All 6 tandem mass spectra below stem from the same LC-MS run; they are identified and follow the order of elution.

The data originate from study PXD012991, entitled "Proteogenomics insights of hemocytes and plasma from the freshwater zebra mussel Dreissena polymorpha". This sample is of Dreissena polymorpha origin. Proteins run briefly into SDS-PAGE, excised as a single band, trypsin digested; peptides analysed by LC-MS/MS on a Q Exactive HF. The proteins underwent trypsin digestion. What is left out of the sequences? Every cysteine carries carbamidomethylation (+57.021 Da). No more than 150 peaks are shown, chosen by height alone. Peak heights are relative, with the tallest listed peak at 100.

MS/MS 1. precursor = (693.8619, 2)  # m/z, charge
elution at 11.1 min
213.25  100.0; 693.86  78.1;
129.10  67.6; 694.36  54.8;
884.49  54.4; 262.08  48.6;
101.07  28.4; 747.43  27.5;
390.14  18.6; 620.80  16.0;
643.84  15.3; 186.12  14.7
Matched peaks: 747.43 (y(7)); 884.49 (y(8) +H); 262.08 (b(2) +TC); 390.14 (b(3) +Q); 620.80 (b(11)++); 129.10 (y(1)-H2O); 693.86 (precursor++); 101.07 (imm Q); 694.36 (precursor++ isotope)
Rank 1: TCQLHSVQTGKK
Certainty: high
Calculated mass: 1385.7085 Da
Precursor neutral mass: 1385.709 Da

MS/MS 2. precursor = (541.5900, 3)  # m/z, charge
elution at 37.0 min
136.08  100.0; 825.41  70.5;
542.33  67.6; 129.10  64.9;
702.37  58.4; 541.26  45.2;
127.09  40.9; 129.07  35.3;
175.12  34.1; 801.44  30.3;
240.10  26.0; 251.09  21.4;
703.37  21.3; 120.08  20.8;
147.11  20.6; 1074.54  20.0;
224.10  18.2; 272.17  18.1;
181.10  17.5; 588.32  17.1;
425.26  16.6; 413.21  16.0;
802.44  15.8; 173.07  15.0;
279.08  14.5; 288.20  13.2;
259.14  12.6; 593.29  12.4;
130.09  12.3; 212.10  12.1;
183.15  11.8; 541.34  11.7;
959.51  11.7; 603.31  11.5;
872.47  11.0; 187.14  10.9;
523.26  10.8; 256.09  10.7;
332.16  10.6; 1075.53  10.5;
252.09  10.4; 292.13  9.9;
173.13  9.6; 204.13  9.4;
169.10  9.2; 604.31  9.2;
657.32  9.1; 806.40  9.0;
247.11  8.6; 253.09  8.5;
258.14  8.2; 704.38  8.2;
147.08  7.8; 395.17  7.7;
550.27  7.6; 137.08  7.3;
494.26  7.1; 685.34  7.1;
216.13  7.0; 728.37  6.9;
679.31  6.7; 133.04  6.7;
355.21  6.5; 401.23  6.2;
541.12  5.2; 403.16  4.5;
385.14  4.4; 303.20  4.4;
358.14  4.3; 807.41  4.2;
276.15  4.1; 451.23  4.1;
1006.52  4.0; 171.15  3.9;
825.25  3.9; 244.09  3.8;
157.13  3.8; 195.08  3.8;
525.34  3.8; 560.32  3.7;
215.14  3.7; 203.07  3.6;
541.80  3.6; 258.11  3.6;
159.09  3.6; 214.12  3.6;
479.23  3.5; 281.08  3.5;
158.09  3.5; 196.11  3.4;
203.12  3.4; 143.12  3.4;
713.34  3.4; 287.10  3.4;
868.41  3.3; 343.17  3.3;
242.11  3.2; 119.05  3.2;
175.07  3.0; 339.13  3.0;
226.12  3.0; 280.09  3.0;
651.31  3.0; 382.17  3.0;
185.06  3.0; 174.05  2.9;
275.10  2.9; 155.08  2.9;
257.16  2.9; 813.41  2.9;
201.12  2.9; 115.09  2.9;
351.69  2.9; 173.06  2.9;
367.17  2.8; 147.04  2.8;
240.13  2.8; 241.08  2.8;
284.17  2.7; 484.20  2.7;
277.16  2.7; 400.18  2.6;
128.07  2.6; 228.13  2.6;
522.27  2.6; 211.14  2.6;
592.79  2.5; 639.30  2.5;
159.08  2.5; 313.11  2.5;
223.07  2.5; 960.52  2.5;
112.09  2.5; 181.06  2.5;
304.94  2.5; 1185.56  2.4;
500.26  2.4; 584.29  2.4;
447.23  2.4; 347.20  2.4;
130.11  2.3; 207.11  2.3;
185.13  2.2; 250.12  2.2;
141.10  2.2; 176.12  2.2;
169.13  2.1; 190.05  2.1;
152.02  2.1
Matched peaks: 175.12 (y(1) +R); 288.20 (y(2) +L); 425.26 (y(3) +H); 588.32 (y(4) +Y); 702.37 (y(5) +N); 351.69 (y(5)++); 801.44 (y(6) +V); 401.23 (y(6)++); 872.47 (y(7) +A); 959.51 (y(8) +S); 1074.54 (y(9) +D); 258.11 (b(2) +EQ); 158.09 (y(1)-NH3); 685.34 (y(5)-NH3); 343.17 (y(5)-NH3++); 1185.56 (y(10)-NH3); 592.79 (y(10)-H2O++); 593.29 (y(10)-NH3++); 240.10 (b(2)-H2O); 241.08 (b(2)-NH3); 403.16 (b(3)-H2O); 240.13 (int SAV-H2O); 258.14 (int SAV); 112.09 (imm R-NH3); 136.08 (imm Y); 137.08 (imm Y isotope); 703.37 (y(5) isotope); 704.38 (y(5) 2nd isotope); 802.44 (y(6) isotope); 960.52 (y(8) isotope)
Rank 1: EQYQDSAVNYHLR
Certainty: very high
Calculated mass: 1621.7485 Da
Precursor neutral mass: 1621.748 Da

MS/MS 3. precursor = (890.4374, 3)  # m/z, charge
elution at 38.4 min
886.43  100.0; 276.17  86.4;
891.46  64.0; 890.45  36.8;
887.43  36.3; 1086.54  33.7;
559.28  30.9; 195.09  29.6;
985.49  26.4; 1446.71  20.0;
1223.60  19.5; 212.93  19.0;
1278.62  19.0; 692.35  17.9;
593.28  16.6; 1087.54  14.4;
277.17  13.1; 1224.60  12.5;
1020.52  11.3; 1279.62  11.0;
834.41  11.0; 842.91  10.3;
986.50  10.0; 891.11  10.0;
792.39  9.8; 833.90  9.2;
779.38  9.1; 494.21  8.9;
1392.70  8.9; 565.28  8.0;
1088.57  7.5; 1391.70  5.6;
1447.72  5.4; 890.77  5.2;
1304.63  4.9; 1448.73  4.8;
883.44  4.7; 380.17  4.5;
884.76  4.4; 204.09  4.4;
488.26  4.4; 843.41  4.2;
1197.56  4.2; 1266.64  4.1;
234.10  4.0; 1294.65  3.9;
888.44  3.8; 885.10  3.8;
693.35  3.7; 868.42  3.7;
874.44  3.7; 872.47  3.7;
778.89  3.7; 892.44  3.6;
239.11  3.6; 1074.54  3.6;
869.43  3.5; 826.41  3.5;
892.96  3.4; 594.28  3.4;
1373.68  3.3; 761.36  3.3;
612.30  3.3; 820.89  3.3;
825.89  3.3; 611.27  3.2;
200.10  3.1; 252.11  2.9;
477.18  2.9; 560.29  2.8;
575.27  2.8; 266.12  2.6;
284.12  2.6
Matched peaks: 276.17 (y(2) +TR); 559.28 (y(5) +PAD); 886.43 (y(8) +PTE); 985.49 (y(9) +V); 1086.54 (y(10) +T); 1223.60 (y(11) +H); 612.30 (y(11)++); 1294.65 (y(12) +A); 1391.70 (y(13) +P); 1088.57 (y(21)++); 1266.64 (y(26)++); 195.09 (b(2) +HG); 252.11 (b(3) +G); 380.17 (b(5) +GA); 494.21 (b(6) +N); 593.28 (b(7) +V); 692.35 (b(8) +V); 779.38 (b(9) +S); 1020.52 (b(11) +LQ); 1278.62 (b(14) +SGN); 1446.71 (b(16) +PA); 792.39 (b(17)++ +H); 842.91 (b(18)++ +T); 892.44 (b(19)++ +V); 1197.56 (b(25)++); 868.42 (y(8)-H2O); 1373.68 (y(13)-H2O); 234.10 (b(3)-H2O); 477.18 (b(6)-NH3); 575.27 (b(7)-H2O); 761.36 (b(9)-H2O); 874.44 (b(10)-H2O); 833.90 (b(18)-H2O++); 834.41 (b(18)-NH3++); 883.44 (b(19)-H2O++); 565.28 (a(7)); 884.76 (precursor-NH3+++); 239.11 (int HT); 611.27 (int PTEPAD); 277.17 (y(2) isotope); 560.29 (y(5) isotope); 594.28 (b(7) isotope); 693.35 (b(8) isotope); 843.41 (b(18)++ isotope); 869.43 (y(8)-H2O isotope); 885.10 (precursor-NH3+++ isotope); 887.43 (y(8) isotope); 888.44 (y(8) 2nd isotope); 986.50 (y(9) isotope); 1087.54 (y(10) isotope); 1224.60 (y(11) isotope); 1279.62 (b(14) isotope); 1392.70 (y(13) isotope)
Rank 1: HGGGANVVSLQSGNPAHTVPTEPADTR
Certainty: very high
Calculated mass: 2668.2954 Da
Precursor neutral mass: 2668.290 Da

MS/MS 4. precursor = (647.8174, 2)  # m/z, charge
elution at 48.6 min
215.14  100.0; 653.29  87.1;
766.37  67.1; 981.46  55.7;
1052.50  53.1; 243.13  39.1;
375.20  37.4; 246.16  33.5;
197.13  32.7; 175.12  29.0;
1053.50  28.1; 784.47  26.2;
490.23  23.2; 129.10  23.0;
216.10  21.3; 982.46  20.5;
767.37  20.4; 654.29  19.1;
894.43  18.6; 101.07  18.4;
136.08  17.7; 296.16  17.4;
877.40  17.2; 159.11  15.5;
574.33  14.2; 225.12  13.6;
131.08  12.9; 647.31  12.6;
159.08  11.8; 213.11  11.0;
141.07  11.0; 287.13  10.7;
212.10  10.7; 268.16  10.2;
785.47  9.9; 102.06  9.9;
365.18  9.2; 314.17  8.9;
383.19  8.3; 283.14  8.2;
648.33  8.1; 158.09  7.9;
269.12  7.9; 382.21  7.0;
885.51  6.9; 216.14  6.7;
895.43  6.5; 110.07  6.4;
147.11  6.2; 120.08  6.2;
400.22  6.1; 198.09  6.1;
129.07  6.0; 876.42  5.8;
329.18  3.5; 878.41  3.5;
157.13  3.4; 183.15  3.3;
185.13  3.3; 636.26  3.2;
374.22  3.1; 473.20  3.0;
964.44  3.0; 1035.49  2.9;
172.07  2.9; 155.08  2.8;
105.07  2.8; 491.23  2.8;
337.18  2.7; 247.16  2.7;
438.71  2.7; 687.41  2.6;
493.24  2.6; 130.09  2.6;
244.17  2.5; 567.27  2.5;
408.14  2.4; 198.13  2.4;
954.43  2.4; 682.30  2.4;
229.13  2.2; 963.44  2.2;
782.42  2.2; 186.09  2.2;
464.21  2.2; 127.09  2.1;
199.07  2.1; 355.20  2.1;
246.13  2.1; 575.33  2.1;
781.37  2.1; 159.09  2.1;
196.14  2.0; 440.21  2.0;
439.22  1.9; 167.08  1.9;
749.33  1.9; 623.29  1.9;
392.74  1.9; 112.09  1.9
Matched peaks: 175.12 (y(1) +R); 246.16 (y(2) +A); 375.20 (y(3) +E); 490.23 (y(4) +D); 653.29 (y(5) +Y); 766.37 (y(6) +I); 894.43 (y(7) +Q); 981.46 (y(8) +S); 1052.50 (y(9) +A); 243.13 (b(2) +EL); 314.17 (b(3) +A); 158.09 (y(1)-NH3); 229.13 (y(2)-NH3); 473.20 (y(4)-NH3); 636.26 (y(5)-NH3); 876.42 (y(7)-H2O); 877.40 (y(7)-NH3); 438.71 (y(7)-H2O++); 964.44 (y(8)-NH3); 225.12 (b(2)-H2O); 296.16 (b(3)-H2O); 383.19 (b(4)-H2O); 102.06 (a(1)); 215.14 (a(2)); 131.08 (int AS-CO); 141.07 (int AS-H2O); 157.13 (int LA-CO); 159.08 (int AS); 185.13 (int LA); 198.09 (int SQ-H2O); 216.10 (int SQ); 269.12 (int ASQ-H2O); 287.13 (int ASQ); 329.18 (int SQI); 400.22 (int LASQ); 408.14 (int YDE); 101.07 (imm Q); 112.09 (imm R-NH3); 136.08 (imm Y); 216.14 (a(2) isotope); 247.16 (y(2) isotope); 439.22 (y(7)-H2O++ isotope); 491.23 (y(4) isotope); 654.29 (y(5) isotope); 767.37 (y(6) isotope); 878.41 (y(7)-NH3 isotope); 982.46 (y(8) isotope); 1053.50 (y(9) isotope)
Rank 1: ELASQIYDEAR
Certainty: very high
Calculated mass: 1293.6201 Da
Precursor neutral mass: 1293.620 Da

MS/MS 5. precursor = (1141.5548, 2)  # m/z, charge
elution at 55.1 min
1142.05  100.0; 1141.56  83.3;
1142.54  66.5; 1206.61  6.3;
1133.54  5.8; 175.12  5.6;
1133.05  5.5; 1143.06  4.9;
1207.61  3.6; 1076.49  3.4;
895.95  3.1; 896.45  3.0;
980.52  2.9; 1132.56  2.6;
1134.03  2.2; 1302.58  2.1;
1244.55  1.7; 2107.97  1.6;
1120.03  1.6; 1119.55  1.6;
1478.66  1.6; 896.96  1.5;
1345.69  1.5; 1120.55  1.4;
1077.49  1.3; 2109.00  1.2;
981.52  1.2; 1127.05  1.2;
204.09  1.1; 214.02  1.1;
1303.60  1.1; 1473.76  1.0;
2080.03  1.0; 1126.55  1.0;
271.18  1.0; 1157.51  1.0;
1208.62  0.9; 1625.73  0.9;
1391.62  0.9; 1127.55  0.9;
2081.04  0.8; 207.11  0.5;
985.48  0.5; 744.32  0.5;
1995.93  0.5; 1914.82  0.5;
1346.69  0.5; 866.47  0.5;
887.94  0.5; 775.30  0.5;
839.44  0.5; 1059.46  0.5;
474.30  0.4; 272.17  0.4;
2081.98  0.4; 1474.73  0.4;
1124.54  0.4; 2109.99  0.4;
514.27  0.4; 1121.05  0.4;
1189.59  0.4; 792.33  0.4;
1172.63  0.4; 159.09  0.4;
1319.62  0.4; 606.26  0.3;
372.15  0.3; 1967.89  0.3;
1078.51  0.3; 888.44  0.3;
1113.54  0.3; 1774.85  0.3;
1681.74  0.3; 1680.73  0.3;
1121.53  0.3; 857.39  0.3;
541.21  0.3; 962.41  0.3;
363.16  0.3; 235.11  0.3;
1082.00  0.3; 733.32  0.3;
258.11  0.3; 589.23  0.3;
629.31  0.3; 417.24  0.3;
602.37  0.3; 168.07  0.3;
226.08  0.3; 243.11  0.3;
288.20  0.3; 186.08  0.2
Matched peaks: 175.12 (y(1) +R); 288.20 (y(2) +I); 474.30 (y(4) +SV); 602.37 (y(5) +Q); 866.47 (y(7) +TY); 980.52 (y(8) +N); 1206.61 (y(10) +PE); 895.95 (y(14)++); 235.11 (b(2) +SF); 363.16 (b(3) +Q); 606.26 (b(5) +EN); 792.33 (b(6) +W); 1076.49 (b(8) +QR); 1302.58 (b(10) +PE); 1680.73 (b(13) +NTY); 2107.97 (b(17)); 271.18 (y(2)-NH3); 1189.59 (y(10)-NH3); 1345.69 (y(11)-NH3); 1473.76 (y(12)-NH3); 589.23 (b(5)-NH3); 775.30 (b(6)-NH3); 1059.46 (b(8)-NH3); 207.11 (a(2)); 1132.56 (precursor-H2O++); 1133.05 (precursor-NH3++); 1141.56 (precursor++); 258.11 (int QE); 372.15 (int QEN); 733.32 (int PENTYQ); 159.09 (imm W); 896.45 (y(14)++ isotope); 896.96 (y(14)++ 2nd isotope); 981.52 (y(8) isotope); 1077.49 (b(8) isotope); 1142.05 (precursor++ isotope); 1142.54 (precursor++ 2nd isotope); 1207.61 (y(10) isotope); 1208.62 (y(10) 2nd isotope); 1346.69 (y(11)-NH3 isotope); 1681.74 (b(13) isotope)
Rank 1: SFQENWQRPENTYQSVIR
Certainty: very high
Calculated mass: 2281.0876 Da
Precursor neutral mass: 2281.095 Da

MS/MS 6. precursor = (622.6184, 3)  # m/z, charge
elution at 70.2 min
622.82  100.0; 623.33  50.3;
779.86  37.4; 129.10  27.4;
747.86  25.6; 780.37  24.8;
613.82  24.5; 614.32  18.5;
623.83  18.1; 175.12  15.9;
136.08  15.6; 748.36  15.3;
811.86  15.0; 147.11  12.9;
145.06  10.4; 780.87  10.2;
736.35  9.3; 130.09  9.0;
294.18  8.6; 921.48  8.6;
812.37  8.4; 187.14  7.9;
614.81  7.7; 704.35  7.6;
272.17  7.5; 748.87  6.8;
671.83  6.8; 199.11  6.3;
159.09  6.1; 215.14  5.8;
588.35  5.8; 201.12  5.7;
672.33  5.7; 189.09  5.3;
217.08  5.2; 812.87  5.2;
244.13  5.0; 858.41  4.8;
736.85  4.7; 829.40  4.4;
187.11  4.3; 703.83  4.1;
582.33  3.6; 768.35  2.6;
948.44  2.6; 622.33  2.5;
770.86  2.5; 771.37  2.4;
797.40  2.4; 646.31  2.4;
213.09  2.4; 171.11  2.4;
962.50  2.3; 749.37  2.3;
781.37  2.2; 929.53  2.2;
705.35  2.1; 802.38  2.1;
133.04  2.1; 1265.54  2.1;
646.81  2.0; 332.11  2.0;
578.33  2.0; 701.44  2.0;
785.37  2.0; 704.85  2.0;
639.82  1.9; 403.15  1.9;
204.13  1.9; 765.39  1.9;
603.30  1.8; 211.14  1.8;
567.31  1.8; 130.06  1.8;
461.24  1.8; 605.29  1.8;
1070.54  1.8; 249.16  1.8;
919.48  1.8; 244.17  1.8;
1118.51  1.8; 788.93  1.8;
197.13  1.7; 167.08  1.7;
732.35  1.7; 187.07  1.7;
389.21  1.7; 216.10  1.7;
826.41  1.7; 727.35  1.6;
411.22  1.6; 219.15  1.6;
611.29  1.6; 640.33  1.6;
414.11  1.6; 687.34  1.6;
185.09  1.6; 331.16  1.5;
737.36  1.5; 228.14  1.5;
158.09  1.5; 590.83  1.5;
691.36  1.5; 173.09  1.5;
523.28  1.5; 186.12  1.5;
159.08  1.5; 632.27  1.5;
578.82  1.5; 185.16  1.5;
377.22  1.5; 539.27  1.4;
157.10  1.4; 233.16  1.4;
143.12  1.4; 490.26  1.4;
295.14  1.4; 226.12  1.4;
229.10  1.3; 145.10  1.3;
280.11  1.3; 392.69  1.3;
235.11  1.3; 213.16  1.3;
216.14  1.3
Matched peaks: 147.11 (y(1) +K); 294.18 (y(2) +F); 646.31 (y(10)++); 703.83 (y(11)++ +D); 768.35 (y(12)++ +E); 811.86 (y(13)++ +S); 145.06 (b(2) +SG); 244.13 (b(3) +V); 331.16 (b(4) +S); 129.10 (y(1)-H2O); 130.09 (y(1)-NH3); 377.22 (y(3)-CH4SO); 611.29 (y(5)-CH4SO); 614.32 (y(10)-CH4SO++); 671.83 (y(11)-CH4SO++); 736.35 (y(12)-CH4SO++); 779.86 (y(13)-CH4SO++); 226.12 (b(3)-H2O); 614.81 (y(10)-CH4SO++ isotope); 646.81 (y(10)++ isotope); 672.33 (y(11)-CH4SO++ isotope); 736.85 (y(12)-CH4SO++ isotope); 780.37 (y(13)-CH4SO++ isotope); 780.87 (y(13)-CH4SO++ 2nd isotope); 781.37 (y(13)-CH4SO++ 3rd isotope); 812.37 (y(13)++ isotope); 812.87 (y(13)++ 2nd isotope)
Rank 1: SGVSEDALREFSM(+15.99)M(+15.99)FK
Certainty: high
Calculated mass: 1864.8335 Da
Precursor neutral mass: 1864.833 Da